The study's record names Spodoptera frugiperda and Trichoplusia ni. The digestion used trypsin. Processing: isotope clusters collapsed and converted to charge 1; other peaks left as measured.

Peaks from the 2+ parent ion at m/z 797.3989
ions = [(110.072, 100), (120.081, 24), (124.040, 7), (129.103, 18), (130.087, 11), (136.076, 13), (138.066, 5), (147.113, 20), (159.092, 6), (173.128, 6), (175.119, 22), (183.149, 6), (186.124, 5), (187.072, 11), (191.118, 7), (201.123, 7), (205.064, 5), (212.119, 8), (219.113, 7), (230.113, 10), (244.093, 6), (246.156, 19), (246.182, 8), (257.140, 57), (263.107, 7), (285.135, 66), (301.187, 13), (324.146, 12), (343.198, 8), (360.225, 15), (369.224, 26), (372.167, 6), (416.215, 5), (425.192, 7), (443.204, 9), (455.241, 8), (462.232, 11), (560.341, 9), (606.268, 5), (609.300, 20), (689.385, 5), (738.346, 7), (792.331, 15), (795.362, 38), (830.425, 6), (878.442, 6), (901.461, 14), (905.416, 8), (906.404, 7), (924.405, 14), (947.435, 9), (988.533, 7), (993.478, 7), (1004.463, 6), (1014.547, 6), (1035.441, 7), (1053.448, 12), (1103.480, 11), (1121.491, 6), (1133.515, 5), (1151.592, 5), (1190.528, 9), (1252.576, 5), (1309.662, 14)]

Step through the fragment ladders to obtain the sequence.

Precursor (2+) at m/z 797.3989: neutral mass 1592.783 Da.

y series, read from the C-terminus, starting from water plus a proton (19.018):
y1 147.113: +128.095 = K
y2 246.182: +99.069 = V
y3 360.225: +114.043 = N
y5 560.341: +200.116 = a gap that may be L/I + S, or T + V (this step gives no order)
y6 689.385: +129.044 = E
y 988.533: +299.148 = a gap that may be L/I + W (this step gives no order)
y 1151.592: +163.059 = Y
y 1309.662: +158.070 = a gap that may be A + S, or G + T (this step gives no order)
Difference between MH+ and the last y ion: 284.13 = a gap that may be F + H (this step gives no order)

b ladder, read from the N-terminal end, beginning with a proton (1.007):
b2 285.135: +284.128 = a gap that may be F + H (this step gives no order)
b3 372.167: +87.032 = S
b4 443.204: +71.037 = A
b5 606.268: +163.064 = Y
b 792.331: +186.063 = a gap that may be W, or A + D, or E + G (this step gives no order)
b 905.416: +113.085 = L/I
b 1121.491: +216.075 = a gap that may be D + T, or E + S (this step gives no order)

Given the precursor mass, the b ion at 1121.491 and the y ion at 560.341 break bonds that are 87.03 apart: S
Given the precursor mass, the b ion at 1121.491 and the y ion at 360.225 break bonds that are 113.08 apart: L/I

Result: <284.128>SAY<186.063>LESLNVK, incomplete where a mass is shown. Read L as L or I.

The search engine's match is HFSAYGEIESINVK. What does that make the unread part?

Gap 284.128 -> HF (284.127)
Gap 186.063 -> GE (186.064)
Total: 1592.783 Da calculated, 1592.783 Da from the precursor.

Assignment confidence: confident
Identified fragments:
ion	m/z
Imm-H	110.072
b(2)	285.135
a(2)	257.140
Imm-F	120.081
y(1)	147.113
y(1)-H2O	129.103
y(3)	360.225
b(7)	792.331
y(12)	1309.662
Imm-Y	136.076
y(1)-NH3	130.087
b(10)-H2O	1103.480
int(GE)	187.072
y(5)	560.341
b(4)	443.204
b(8)	905.416
y(3)-NH3	343.198
y(2)	246.182
int(SI)	201.123
y(9)	988.533
b(4)-H2O	425.192
b(10)	1121.491
b(3)	372.167
int(SI-CO)	173.128
y(6)	689.385
y(10)	1151.592
b(5)	606.268